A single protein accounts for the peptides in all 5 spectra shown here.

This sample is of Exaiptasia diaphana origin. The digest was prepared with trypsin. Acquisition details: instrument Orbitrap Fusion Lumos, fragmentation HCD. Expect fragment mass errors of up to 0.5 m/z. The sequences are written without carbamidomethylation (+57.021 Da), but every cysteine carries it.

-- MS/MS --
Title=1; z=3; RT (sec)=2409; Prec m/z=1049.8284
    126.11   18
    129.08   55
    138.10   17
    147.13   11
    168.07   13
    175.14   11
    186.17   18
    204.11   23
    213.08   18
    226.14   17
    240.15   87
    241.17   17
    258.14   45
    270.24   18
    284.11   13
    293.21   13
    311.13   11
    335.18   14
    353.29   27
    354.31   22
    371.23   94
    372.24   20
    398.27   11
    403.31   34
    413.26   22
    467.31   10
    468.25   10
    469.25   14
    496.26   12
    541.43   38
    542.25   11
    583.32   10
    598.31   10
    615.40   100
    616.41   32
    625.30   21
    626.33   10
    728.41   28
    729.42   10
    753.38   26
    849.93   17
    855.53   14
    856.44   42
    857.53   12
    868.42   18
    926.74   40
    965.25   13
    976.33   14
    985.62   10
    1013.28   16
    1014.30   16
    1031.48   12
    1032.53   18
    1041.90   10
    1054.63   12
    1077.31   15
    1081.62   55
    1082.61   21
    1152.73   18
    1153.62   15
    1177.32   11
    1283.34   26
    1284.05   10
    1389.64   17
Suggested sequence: EKIPDPDAEKPDDWDEDAPQKIPDANAK
Confidence in the match: firm
Ions assigned: 147.13: y1, 403.31: y4, 615.40: y6, 728.41: y7, 856.44: y8, 1081.62: y10, 541.43: y10++, 1152.73: y11, 1013.28: y18++, 1077.31: y19++, 1177.32: y21++, 1283.34: y23++, 926.74: y25+++, 258.14: b2, 371.23: b3, 186.17: b3++, 468.25: b4, 583.32: b5, 398.27: b7++, 129.08: y1-H2O, 598.31: y6-NH3, 240.15: b2-H2O, 353.29: b3-H2O, 372.24: b3 iso1, 616.41: y6 iso1, 729.42: y7 iso1, 857.53: y8 iso1, 1153.62: y11 iso1

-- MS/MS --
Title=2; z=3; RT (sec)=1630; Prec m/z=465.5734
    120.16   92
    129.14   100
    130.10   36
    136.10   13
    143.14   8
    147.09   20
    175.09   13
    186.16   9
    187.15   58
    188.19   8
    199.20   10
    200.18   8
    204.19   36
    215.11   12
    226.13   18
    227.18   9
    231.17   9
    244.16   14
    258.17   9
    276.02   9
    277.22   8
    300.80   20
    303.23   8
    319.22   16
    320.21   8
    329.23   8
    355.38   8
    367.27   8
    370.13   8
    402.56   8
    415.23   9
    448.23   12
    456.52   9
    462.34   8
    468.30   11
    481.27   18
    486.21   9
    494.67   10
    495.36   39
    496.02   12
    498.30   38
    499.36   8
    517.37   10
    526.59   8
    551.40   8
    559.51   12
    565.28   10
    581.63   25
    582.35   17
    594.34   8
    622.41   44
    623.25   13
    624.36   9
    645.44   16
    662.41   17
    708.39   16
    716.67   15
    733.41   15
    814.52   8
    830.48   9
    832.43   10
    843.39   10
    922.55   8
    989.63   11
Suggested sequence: KPTGNFQGVFDGK
Confidence in the match: firm
Ions assigned: 147.09: y1, 204.19: y2, 319.22: y3, 565.28: y5, 622.41: y6, 226.13: b2, 498.30: b5, 645.44: b6, 830.48: b8, 129.14: y1-H2O, 186.16: y2-H2O, 187.15: y2-NH3, 448.23: y4-H2O, 733.41: y7-NH3, 481.27: b5-NH3, 120.16: immonium F, 499.36: b5 iso1, 623.25: y6 iso1

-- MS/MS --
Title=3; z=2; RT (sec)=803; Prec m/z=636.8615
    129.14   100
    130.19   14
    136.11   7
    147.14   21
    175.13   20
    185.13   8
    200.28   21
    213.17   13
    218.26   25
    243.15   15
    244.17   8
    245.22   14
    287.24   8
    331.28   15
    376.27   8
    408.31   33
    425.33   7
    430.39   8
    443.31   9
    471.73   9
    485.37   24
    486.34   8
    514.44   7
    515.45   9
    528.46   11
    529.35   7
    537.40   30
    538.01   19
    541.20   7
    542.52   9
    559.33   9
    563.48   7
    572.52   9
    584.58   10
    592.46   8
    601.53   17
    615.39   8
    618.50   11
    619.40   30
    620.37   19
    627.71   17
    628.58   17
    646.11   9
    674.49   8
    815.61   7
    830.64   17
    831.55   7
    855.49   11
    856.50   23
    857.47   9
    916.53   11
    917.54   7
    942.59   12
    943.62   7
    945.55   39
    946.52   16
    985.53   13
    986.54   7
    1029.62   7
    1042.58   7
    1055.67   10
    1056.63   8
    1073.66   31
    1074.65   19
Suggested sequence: AKKDGVDEVIAK
Confidence in the match: firm
Ions assigned: 147.14: y1, 218.26: y2, 331.28: y3, 430.39: y4, 559.33: y5, 674.49: y6, 830.64: y8, 945.55: y9, 1073.66: y10, 537.40: y10++, 601.53: y11++, 200.28: b2, 443.31: b4, 942.59: b9, 1055.67: b10, 129.14: y1-H2O, 592.46: y11-H2O++, 425.33: b4-H2O, 528.46: b10++ or y10-H2O++, 831.55: y8 iso1, 943.62: b9 iso1, 946.52: y9 iso1, 1074.65: y10 iso1

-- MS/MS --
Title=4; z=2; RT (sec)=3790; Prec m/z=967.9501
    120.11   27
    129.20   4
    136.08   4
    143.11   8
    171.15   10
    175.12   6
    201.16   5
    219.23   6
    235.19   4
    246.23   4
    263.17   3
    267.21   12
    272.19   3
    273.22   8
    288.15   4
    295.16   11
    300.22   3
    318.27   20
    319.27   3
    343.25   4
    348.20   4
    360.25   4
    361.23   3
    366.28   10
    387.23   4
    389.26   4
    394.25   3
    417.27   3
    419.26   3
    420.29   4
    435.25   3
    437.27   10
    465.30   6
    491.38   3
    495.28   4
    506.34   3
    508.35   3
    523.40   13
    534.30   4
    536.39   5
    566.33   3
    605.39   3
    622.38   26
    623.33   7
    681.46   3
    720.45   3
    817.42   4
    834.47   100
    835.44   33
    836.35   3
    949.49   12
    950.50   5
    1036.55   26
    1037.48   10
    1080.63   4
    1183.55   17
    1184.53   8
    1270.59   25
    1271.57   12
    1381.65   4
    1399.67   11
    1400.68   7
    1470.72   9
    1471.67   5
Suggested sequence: AVFFAESFSDPDVYNAR
Confidence in the match: firm
Ions assigned: 175.12: y1, 246.23: y2, 360.25: y3, 523.40: y4, 622.38: y5, 834.47: y7, 949.49: y8, 1036.55: y9, 1183.55: y10, 1270.59: y11, 1399.67: y12, 1470.72: y13, 171.15: b2, 318.27: b3, 465.30: b4, 536.39: b5, 343.25: y3-NH3, 506.34: y4-NH3, 605.39: y5-NH3, 720.45: y6-NH3, 817.42: y7-NH3, 1381.65: y12-H2O, 300.22: b3-H2O, 143.11: a2, 437.27: a4, 508.35: a5, 120.11: immonium F, 136.08: immonium Y, 623.33: y5 iso1, 835.44: y7 iso1, 950.50: y8 iso1, 1037.48: y9 iso1, 1184.53: y10 iso1, 1271.57: y11 iso1, 1400.68: y12 iso1, 1471.67: y13 iso1

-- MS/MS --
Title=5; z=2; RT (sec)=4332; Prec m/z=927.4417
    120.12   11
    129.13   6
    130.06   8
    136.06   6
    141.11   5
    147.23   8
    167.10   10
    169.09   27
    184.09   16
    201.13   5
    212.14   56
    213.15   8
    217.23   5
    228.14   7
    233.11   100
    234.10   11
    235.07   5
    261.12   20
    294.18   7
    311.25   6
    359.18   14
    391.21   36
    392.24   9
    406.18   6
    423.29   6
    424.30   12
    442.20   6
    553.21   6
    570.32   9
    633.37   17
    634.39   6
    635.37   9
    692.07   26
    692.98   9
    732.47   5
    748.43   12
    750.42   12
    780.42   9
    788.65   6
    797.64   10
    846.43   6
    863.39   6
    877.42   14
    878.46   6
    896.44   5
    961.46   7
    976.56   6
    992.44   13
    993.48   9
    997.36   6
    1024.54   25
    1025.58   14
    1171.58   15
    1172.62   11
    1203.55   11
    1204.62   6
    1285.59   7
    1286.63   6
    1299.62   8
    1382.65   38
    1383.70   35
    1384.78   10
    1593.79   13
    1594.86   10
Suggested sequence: M[+15.9949]IPNPNFFEDLEPFK
Confidence in the match: firm
Ions assigned: 147.23: y1, 294.18: y2, 391.21: y3, 633.37: y5, 748.43: y6, 877.42: y7, 1024.54: y8, 1171.58: y9, 1285.59: y10, 1382.65: y11, 692.07: y11++, 1593.79: y13, 797.64: y13++, 261.12: b2, 129.13: y1-H2O, 130.06: y1-NH3, 1203.55: b10-H2O, 233.11: a2, 120.12: immonium F, 392.24: y3 iso1, 634.39: y5 iso1, 878.46: y7 iso1, 1025.58: y8 iso1, 1172.62: y9 iso1, 1286.63: y10 iso1, 1383.70: y11 iso1, 1594.86: y13 iso1

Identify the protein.
Calnexin (A0A913YSJ0).

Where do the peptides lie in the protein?
AVFFAESFSDPDVYNAR (80-96), AKKDGVDEVIAK (102-113), KPTGNFQGVFDGK (235-247), EKIPDPDAEKPDDWDEDAPQKIPDANAK (305-332), MIPNPNFFEDLEPFK (414-428).

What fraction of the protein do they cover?
They cover 14% of the protein, 85 of its 594 residues.